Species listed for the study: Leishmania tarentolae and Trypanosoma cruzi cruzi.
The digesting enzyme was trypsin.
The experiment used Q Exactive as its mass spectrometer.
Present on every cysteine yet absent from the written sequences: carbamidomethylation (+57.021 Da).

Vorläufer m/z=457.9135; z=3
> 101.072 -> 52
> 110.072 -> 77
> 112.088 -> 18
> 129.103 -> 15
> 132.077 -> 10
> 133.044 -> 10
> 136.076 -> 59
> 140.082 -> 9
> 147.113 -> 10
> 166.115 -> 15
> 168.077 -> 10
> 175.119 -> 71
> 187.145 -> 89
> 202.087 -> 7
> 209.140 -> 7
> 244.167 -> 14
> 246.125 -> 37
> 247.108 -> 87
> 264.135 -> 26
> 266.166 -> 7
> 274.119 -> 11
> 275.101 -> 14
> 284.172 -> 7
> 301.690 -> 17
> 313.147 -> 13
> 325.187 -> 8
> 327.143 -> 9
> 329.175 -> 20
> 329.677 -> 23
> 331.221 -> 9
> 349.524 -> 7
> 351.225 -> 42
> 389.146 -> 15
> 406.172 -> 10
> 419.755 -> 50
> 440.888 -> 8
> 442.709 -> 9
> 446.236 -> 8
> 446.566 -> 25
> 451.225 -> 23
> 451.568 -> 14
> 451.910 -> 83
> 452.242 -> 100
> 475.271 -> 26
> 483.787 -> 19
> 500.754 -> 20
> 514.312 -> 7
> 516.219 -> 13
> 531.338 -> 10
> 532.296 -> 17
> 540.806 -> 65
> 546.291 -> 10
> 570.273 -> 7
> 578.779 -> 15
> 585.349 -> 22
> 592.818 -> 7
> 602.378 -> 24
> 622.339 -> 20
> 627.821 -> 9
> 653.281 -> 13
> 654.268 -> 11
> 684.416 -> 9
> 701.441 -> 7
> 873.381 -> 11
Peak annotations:
- p-NH3^3+, 452.242
- p-H2O^3+, 451.910
- Imm-H, 110.072
- y_1, 175.119
- y_9^2+, 540.806
- Imm-Y, 136.076
- a_1, 101.072
- y_7^2+, 419.755
- y_6^2+, 351.225
- y_8-NH3^2+, 475.271
- a_2, 264.135
- y_5, 602.378
- y_5-NH3, 585.349
- y_10^2+, 622.339
- y_8^2+, 483.787
- Imm-R-NH3, 112.088
- y_9-NH3^2+, 532.296
- y_5^2+, 301.690
- y_2^2+, 166.115
- b_3-NH3, 389.146
- b_2-NH3, 275.101
- b_5-H2O, 653.281
- b_4-H2O, 516.219
- b_5-NH3, 654.268
- b_2-H2O, 274.119
- b_3, 406.172
- y_4, 531.338
- y_6-NH3, 684.416
- y_2, 331.221
- b_5-H2O^2+, 327.143
- y_4-NH3, 514.312
- y_6, 701.441
First choice: QYNQHVASLRR
Estimated confidence: 0.99
Chemical formula: C58H94N22O17 | Calculated mass: 1370.7167 Da | Precursor mass error: +1.4 ppm | Share of listed intensity explained: 63% | Bonds covered: 9 of 10 | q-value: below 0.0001 | Protein match: Pentacotripeptide-repeat region of PRORP domain-containing protein (LtaPh_2904451, A0A640KL19) | Residues: 62-72 | Neutral mass: 1370.719 Da | Residues whose order the peaks leave open: S8-L9